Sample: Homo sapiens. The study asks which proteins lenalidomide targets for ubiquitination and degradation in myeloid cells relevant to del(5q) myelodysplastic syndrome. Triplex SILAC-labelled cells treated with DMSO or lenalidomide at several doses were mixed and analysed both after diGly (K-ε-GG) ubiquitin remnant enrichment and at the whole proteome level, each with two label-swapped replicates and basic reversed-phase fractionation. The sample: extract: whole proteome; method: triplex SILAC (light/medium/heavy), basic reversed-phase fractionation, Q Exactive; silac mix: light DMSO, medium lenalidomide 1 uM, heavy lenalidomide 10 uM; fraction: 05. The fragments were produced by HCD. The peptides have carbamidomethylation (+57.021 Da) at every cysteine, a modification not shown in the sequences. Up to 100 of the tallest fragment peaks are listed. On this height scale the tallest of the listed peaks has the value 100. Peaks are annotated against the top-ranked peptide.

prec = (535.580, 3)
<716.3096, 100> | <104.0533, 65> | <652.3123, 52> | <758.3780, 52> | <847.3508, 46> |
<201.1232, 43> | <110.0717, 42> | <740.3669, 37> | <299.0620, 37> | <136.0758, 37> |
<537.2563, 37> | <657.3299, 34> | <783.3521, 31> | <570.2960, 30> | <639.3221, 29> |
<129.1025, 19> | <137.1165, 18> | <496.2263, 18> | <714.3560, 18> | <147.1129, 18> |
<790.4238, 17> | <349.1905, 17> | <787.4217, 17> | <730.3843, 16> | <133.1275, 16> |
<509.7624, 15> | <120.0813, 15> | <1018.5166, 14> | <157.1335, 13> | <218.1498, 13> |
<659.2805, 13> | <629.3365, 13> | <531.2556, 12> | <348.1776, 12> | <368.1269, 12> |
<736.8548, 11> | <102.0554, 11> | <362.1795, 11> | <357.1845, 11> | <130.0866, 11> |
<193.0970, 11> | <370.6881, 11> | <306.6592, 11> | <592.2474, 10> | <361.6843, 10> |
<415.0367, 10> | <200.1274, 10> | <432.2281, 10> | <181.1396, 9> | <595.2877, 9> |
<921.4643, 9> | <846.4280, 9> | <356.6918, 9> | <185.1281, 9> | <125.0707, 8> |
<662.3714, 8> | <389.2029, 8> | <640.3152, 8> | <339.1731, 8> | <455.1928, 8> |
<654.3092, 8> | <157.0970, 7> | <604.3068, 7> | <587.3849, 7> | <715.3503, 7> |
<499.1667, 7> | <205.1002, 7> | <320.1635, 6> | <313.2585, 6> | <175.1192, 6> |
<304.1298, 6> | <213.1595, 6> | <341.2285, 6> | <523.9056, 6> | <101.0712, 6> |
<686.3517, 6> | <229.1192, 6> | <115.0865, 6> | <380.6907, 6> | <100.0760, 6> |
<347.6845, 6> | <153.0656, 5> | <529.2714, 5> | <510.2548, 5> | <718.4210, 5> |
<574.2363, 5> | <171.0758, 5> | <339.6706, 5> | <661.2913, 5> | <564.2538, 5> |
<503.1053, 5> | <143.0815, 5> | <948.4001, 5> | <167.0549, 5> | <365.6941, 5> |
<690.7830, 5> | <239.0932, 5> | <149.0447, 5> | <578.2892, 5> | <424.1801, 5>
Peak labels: y1+ +K = 147.1129, y2+ +A = 218.1498, y3+ +M = 349.1905, y4+ +M(ox) = 496.2263, y6+ +GY = 716.3096, y7+ +M = 847.3508, y7++ = 424.1801, y8+ +T = 948.4001, b2+ +AL = 185.1281, b3+ +R = 341.2285, b5+ +DN = 570.2960, b6+ +S = 657.3299, b7+ +T = 758.3780, y1-H2O+ = 129.1025, y1-NH3+ = 130.0866, y2-NH3+ = 201.1232, y4-CH4SO+ = 432.2281, y5-CH4SO+ = 595.2877, y6-CH4SO+ = 652.3123, y7-CH4SO+ = 783.3521, b6-H2O+ = 639.3221, b6-H2O++ = 320.1635, b7-H2O+ = 740.3669, b7-H2O++ = 370.6881, a2+ = 157.1335, a6+ = 629.3365, a7+ = 730.3843, int. GYM(ox) = 368.1269, int. MGYM(ox) = 499.1667, imm M = 104.0533, imm Y = 136.0758
Peptide: ALRDNSTMGYM(ox)MAK
Match confidence: very likely, 95%
PTMs: oxidation on M11
Elemental formula: C65H109N19O22S3
Calculated monoisotopic mass: 1603.7157 Da
Neutral mass: 1603.718 Da
Stretches of unproven order: A1-L2, D4-N5, G9-Y10